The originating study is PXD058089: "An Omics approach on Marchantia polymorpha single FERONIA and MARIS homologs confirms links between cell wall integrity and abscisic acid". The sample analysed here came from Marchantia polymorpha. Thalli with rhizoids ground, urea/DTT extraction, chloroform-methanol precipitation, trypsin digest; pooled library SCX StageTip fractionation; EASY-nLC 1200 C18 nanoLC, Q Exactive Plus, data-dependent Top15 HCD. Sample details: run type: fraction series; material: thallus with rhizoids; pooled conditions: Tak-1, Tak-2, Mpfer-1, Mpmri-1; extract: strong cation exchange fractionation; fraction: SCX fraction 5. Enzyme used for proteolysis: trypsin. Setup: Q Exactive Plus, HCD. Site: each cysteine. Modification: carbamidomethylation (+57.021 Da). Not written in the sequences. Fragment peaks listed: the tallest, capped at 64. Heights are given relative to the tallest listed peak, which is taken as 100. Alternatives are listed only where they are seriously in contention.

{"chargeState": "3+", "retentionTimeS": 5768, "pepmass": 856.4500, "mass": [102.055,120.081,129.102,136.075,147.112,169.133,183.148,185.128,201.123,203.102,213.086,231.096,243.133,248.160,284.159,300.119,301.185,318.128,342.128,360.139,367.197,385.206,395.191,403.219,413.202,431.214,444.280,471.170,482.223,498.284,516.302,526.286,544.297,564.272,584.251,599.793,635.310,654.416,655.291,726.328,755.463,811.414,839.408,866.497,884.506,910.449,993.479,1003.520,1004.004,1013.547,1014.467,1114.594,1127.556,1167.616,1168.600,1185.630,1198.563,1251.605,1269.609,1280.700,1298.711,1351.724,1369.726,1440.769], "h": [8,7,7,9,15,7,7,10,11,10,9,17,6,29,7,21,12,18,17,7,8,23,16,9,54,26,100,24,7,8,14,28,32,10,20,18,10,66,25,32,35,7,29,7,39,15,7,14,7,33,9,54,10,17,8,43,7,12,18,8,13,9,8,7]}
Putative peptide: ETSLLPEDELAALATEETPLPVTK
Confidence: high
Modified residues: none
Share of listed intensity explained: 78%
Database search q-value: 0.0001
From protein: Uncharacterized protein (MARPO_0081s0068, A0A2R6WKH0)
Stretches of unproven order: E1-T2, P6-E9, L10-A12, P19-L20, P21-V22
Annotation: 102.055 is a1; 129.102 is y1-18; 147.112 is y1; 185.128 is LA internal; 201.123 is SL internal; 203.102 is a2; 213.086 is b2-18; 231.096 is b2; 243.133 is EL internal; 248.160 is y2; 300.119 is b3-18; 318.128 is b3; 342.128 is PED internal; 360.139 is TEE internal; 385.206 is ELAA internal; 403.219 is a4; 413.202 is b4-18; 431.214 is b4; 444.280 is y4; 471.170 is PEDE internal; 516.302 is a5; 526.286 is b5-18; 544.297 is b5; 584.251 is PEDEL internal; 654.416 is y6; 655.291 is PEDELA internal; 755.463 is y7; 866.497 is y8-18; 884.506 is y8; 1003.520 is y19-18^2; 1004.004 is y19-17^2; 1013.547 is y9; 1014.467 is b9; 1114.594 is y10; 1167.616 is y11-18; 1168.600 is y11-17; 1185.630 is y11; 1251.605 is b12-18; 1269.609 is b12; 1280.700 is y12-18; 1298.711 is y12